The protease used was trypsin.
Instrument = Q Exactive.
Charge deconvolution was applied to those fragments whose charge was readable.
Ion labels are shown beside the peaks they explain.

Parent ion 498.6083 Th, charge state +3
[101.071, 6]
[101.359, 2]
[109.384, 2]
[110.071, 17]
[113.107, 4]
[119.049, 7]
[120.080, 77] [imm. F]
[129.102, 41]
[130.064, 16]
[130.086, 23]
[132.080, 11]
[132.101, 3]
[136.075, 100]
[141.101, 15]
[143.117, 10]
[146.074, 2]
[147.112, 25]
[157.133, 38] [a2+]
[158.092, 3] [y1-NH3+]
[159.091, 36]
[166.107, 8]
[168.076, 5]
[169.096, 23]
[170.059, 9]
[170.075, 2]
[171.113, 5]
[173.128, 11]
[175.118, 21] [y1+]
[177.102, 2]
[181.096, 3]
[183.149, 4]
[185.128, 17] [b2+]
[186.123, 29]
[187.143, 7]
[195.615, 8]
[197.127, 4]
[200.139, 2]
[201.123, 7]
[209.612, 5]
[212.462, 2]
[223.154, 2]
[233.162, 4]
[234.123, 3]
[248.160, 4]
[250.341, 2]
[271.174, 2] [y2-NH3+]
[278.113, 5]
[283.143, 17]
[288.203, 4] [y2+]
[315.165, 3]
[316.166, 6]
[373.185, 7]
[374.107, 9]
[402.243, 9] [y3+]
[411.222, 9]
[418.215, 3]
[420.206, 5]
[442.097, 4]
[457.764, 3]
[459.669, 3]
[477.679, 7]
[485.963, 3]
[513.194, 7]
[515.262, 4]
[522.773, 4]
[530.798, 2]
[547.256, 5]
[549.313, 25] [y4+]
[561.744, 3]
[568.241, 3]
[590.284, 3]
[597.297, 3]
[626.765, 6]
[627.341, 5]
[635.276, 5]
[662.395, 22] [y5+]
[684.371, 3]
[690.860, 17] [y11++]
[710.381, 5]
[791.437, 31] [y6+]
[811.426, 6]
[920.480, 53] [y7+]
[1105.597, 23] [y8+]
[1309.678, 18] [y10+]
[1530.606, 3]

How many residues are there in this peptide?
Its length is 12 residues.

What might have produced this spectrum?
IAGFK(cam)EELFNLR - probable